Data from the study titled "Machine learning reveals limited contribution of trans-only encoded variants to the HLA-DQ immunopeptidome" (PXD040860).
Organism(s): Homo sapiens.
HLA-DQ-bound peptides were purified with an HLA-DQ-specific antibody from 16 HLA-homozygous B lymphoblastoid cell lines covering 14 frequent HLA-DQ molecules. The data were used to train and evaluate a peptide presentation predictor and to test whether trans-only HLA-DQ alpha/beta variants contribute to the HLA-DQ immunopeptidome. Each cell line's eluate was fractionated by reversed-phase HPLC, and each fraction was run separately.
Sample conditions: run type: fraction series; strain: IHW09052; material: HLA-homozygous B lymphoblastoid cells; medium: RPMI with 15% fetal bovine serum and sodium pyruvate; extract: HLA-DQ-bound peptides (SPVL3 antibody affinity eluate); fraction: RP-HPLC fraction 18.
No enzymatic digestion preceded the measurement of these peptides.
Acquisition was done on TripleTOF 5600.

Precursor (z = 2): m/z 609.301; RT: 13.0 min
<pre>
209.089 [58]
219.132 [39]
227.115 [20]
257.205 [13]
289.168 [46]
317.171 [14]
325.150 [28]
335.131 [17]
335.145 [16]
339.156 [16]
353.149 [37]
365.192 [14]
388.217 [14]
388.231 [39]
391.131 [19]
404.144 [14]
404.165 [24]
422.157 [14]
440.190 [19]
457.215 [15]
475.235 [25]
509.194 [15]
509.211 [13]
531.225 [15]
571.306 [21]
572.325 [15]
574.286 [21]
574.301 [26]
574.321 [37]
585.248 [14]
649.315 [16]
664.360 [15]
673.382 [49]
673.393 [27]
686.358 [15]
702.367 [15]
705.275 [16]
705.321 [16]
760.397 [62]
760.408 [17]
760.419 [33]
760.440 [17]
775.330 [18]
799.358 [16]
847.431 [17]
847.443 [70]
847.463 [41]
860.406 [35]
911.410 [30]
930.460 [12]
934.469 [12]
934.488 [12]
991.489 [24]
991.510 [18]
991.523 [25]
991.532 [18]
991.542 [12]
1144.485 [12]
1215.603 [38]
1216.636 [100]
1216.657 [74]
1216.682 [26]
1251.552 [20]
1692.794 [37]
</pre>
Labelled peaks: 289.168 [y3 +GGR]; 388.231 [y4 +V]; 574.301 [y5 +W]; 673.382 [y6 +V]; 760.408 [y7 +S]; 847.443 [y8 +S]; 934.469 [y9 +S]; 991.489 [y10 +G]; 209.089 [b2-H2O]; 353.149 [b4-H2O]; 440.190 [b5-H2O]; 911.410 [b9-H2O]
Assignment: EPGSSSVWVGGR
Est. probability: 99%
Chemical formula: C52H80N16O18 | Monoisotopic mass: 1216.5836 Da | Bonds covered: 8 of 11 | Source protein: Semaphorin-7A (SEMA7A, O75326) | Protein positions: 81-92